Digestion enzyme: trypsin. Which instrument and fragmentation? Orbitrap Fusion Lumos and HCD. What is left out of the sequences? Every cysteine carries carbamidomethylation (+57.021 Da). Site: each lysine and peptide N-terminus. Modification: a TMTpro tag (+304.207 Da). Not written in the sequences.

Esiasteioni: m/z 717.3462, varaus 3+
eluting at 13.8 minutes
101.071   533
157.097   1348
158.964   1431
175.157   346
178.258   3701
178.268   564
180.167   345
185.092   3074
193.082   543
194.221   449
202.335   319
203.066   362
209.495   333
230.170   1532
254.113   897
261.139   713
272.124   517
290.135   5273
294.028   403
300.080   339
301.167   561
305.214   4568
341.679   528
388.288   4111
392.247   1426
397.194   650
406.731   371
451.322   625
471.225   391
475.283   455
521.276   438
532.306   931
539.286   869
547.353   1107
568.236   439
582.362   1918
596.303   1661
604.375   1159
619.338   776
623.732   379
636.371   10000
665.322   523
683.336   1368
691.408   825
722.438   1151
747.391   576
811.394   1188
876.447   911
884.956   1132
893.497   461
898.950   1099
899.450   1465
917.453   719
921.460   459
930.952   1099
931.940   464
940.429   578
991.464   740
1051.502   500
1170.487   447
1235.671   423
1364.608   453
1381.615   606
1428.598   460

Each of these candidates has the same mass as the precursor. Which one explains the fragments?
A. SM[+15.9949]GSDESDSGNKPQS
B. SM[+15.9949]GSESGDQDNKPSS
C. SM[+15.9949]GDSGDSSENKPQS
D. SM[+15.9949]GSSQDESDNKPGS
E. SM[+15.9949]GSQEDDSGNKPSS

Best fit: E

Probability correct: 99%
Labelled peaks:
* 101.07 = imm. Q
* 193.08 = y2
* 272.12 = y3-18
* 290.14 = y3
* 305.21 = intact tag
* 392.25 = b1
* 475.28 = b2-64
* 521.28 = b2-18
* 532.31 = b3-64
* 539.29 = b2
* 596.30 = b3
* 604.38 = int(GNK)
* 619.34 = b4-64
* 665.32 = b4-18
* 683.34 = b4
* 691.41 = int(SGNK)
* 722.44 = y4
* 747.39 = b5-64
* 811.39 = b5
* 893.50 = y6
* 930.95 = b12(2+)
* 940.43 = b6
* 991.46 = b7-64
* 1170.49 = b8
* 1428.60 = b11